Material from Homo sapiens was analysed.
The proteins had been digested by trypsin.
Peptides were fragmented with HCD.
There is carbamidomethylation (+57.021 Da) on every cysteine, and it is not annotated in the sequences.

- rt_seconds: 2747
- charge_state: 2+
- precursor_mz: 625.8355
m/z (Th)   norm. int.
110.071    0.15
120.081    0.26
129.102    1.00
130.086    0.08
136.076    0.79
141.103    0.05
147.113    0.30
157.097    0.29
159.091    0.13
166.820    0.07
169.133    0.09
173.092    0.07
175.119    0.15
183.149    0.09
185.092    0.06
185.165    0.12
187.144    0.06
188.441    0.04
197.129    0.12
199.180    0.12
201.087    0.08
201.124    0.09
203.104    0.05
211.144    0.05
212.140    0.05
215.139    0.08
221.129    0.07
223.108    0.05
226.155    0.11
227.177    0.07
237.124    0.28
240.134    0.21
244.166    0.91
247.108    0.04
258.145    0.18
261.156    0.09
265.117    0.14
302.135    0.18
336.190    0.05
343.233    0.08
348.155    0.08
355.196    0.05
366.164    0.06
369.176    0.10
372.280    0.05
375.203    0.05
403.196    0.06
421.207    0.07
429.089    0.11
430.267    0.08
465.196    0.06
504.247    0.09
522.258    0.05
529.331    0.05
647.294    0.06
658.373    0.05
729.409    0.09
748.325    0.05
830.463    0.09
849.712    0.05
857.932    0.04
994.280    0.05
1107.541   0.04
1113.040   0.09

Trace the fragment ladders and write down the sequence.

Charge 2+ and m/z 625.8355 put the neutral mass of the precursor at 1249.656 Da.

The y series goes from the C-terminus, and its starting value is water plus a proton (19.018):
y1 147.113: +128.095 = K
y2 244.166: +97.053 = P
y3 343.233: +99.067 = V
y4 430.267: +87.034 = S
y5 529.331: +99.064 = V
y6 658.373: +129.042 = E
y7 729.409: +71.036 = A
y8 830.463: +101.054 = T
MH+ minus the last y ion: 420.20 = residues not identified by this step

Reading from the N-terminal end, the b series starts at a proton (1.007):
b ion 157.097: +156.090 = a gap, perhaps R, or G + V
b ion 258.145: +101.048 = T
b ion 421.207: +163.062 = Y
b ion 522.258: +101.051 = T

These singly charged ions give only part of the sequence: {156.090}TYTAEVSVPK.

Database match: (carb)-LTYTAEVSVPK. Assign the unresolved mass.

- (carb)-L: calculated 156.090, observed 156.090
Whole peptide: calculated 1249.655 Da, measured 1249.656.

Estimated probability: 99%
Fragment annotation: a(1) = 129.102, y(1)-NH3 = 130.086, immonium Y = 136.076, y(1) = 147.113, b(1) = 157.097, internal-VP-CO = 169.133, internal-TA = 173.092, internal-VP = 197.129, internal-AE = 201.087, y(2)-H2O = 226.155, internal-TY-CO = 237.124, b(2)-H2O = 240.134, y(2) = 244.166, internal-TY-H2O = 247.108, b(2) = 258.145, internal-TY = 265.117, internal-TAE = 302.135, y(3) = 343.233, internal-TYT-H2O = 348.155, internal-TYT = 366.164, b(3)-H2O = 403.196, b(3) = 421.207, y(4) = 430.267, internal-YTAE = 465.196, b(4)-H2O = 504.247, b(4) = 522.258, y(5) = 529.331, y(6) = 658.373, y(7) = 729.409, y(8) = 830.463